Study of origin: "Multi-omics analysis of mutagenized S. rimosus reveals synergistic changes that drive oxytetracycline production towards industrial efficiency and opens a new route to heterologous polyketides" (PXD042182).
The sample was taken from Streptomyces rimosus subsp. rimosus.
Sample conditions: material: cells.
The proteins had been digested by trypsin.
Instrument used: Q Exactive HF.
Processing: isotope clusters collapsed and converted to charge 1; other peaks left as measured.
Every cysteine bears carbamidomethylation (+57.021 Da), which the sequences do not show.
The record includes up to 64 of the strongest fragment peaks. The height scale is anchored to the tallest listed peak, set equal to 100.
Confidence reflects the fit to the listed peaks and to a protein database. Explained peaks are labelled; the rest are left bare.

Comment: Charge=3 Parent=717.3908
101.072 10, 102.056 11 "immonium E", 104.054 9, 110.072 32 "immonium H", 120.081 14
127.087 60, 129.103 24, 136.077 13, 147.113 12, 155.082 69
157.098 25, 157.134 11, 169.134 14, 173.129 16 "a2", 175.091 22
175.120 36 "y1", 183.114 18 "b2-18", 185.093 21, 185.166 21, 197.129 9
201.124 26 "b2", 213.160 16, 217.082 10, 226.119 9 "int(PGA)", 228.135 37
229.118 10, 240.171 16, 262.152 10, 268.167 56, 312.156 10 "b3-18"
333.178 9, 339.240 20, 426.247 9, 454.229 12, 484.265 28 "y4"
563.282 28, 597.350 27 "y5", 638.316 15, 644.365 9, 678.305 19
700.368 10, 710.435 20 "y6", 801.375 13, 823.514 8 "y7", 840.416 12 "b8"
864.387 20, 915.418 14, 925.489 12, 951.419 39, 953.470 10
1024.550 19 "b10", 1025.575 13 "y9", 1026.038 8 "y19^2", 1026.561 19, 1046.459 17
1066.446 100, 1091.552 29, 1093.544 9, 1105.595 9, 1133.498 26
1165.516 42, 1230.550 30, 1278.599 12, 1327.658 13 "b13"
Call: VTEERPGALATSDLLLHTAR
Certainty: firm
Elemental formula: C92H156N28O31
Precursor mass error: +0.7 ppm
Matched intensity: 23%
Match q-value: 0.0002
Taxon: Streptomyces rimosus
Order taken from the database: E3-A8, L9-A10, S12-D13, H17-A19